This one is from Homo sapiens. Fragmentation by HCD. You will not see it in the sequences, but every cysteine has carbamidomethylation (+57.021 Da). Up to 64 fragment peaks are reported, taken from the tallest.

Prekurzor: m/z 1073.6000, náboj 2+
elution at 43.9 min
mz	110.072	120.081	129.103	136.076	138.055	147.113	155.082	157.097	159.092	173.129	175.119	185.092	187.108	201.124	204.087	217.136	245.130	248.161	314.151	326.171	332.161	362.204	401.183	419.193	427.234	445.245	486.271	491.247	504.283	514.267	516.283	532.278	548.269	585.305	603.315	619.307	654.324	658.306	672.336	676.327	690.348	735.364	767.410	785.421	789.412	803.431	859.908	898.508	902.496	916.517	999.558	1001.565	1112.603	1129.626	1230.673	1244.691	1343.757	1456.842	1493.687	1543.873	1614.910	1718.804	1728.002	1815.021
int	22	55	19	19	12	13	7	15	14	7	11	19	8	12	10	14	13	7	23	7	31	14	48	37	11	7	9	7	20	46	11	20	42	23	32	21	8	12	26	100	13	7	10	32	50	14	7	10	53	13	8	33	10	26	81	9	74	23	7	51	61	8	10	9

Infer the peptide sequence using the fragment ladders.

The precursor sits at m/z 1073.6000 with charge 2+, so the neutral mass is 2145.185 Da.

Stepping through the y ions from the C-terminus, beginning from water plus a proton (19.018):
y1 147.113: +128.095 = K
y2 248.161: +101.048 = T
y3 362.204: +114.043 = N
y4 491.247: +129.043 = E
y5 548.269: +57.022 = G
y6 619.307: +71.038 = A
y7 676.327: +57.020 = G
y8 789.412: +113.085 = L/I
y9 902.496: +113.084 = L/I
y10 1001.565: +99.069 = V
y11 1129.626: +128.061 = Q
y12 1230.673: +101.047 = T
y13 1343.757: +113.084 = L/I
y14 1456.842: +113.085 = L/I
y15 1543.873: +87.031 = S
y16 1614.910: +71.037 = A
y17 1728.002: +113.092 = L/I
y18 1815.021: +87.019 = S
Step from the last y ion to MH+: 331.17 = an open gap

b ladder, starting at 1.007 for a proton, read from the N-terminus:
b2 185.092: +184.085 = possibly P + S (order not shown)
b3 332.161: +147.069 = F
b4 419.193: +87.032 = S
b5 532.278: +113.085 = L/I
b6 603.315: +71.037 = A
b7 690.348: +87.033 = S
b8 803.431: +113.083 = L/I
b9 916.517: +113.086 = L/I
b? 1244.691: +328.174 = an open gap

These singly charged ions give only part of the sequence: [gap 184.085]FSLASLLTQVLLGAGENTK. L is written for L/I.

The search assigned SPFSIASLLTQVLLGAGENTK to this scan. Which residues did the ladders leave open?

Gap 184.085 -> SP (184.085)
Whole peptide: calculated 2145.168 Da, measured 2145.185.

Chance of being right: 90%
Labelled peaks: 147.113: y1 | 248.161: y2 | 362.204: y3 | 491.247: y4 | 548.269: y5 | 619.307: y6 | 676.327: y7 | 789.412: y8 | 902.496: y9 | 1001.565: y10 | 1129.626: y11 | 1230.673: y12 | 1343.757: y13 | 1456.842: y14 | 1543.873: y15 | 1614.910: y16 | 1728.002: y17 | 1815.021: y18 | 185.092: b2 | 332.161: b3 | 419.193: b4 | 532.278: b5 | 603.315: b6 | 690.348: b7 | 803.431: b8 | 916.517: b9 | 1244.691: b12 | 129.103: y1-H2O | 1112.603: y11-NH3 | 314.151: b3-H2O | 401.183: b4-H2O | 514.267: b5-H2O | 585.305: b6-H2O | 672.336: b7-H2O | 785.421: b8-H2O | 898.508: b9-H2O | 999.558: b10-H2O | 157.097: a2 | 504.283: a5 | 173.129: int(SI-CO) | 201.124: int(SI) | 217.136: int(PF-CO) | 245.130: int(PF) | 445.245: int(PFSI) | 516.283: int(PFSIA) | 120.081: Imm-F